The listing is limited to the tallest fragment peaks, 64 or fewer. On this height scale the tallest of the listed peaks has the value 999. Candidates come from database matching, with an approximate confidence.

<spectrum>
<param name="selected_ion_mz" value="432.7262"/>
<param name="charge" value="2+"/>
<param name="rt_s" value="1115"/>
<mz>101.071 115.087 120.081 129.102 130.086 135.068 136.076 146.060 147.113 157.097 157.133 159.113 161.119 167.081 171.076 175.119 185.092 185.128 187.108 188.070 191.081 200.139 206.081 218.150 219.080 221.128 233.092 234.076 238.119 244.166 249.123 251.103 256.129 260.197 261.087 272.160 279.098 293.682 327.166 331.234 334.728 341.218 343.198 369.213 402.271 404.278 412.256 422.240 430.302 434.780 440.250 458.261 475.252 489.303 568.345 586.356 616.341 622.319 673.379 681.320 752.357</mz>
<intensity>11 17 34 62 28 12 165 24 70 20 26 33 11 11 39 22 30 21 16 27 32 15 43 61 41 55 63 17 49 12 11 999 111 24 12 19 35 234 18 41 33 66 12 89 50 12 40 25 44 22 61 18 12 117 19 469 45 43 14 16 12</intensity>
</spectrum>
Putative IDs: {"DYPSALAK": "99%"}
Modified residues: none | Monoisotopic mass: 863.4389 Da | Explained intensity: 75% | Bond coverage: 6 of 7 | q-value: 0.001 | Source protein: Regulatory protein AsnC (asnC, P0ACI8) | Residues: 81-88 | Protein's organism: Escherichia coli
Annotation:
y1-H2O: 129.102
y1-NH3: 130.086
immonium Y: 136.076
y1: 147.113
internal-PS-CO: 157.097
internal-AL-CO: 157.133
internal-PS-H2O: 167.081
internal-PS: 185.092
internal-AL: 185.128
y2-H2O: 200.139
y2: 218.150
internal-PSA-H2O: 238.119
a2: 251.103
internal-PSA: 256.129
b2-H2O: 261.087
internal-SAL: 272.160
b2: 279.098
y6^2+: 293.682
y3: 331.234
internal-SALA: 343.198
internal-PSAL: 369.213
y4: 402.271
internal-PSALA: 440.250
y5: 489.303
y6-H2O: 568.345
y6: 586.356

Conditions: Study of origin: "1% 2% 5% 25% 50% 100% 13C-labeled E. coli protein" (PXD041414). Sample organism: Escherichia coli. The sample: material: cells; medium: M9 minimal medium with glucose; extract: TCA-acetone protein extract, FASP tryptic digest; treatment: 13C-glucose labelling; dose: 5% 13C atom abundance. The digesting enzyme was trypsin. Instrument = Orbitrap Fusion; fragmentation = HCD.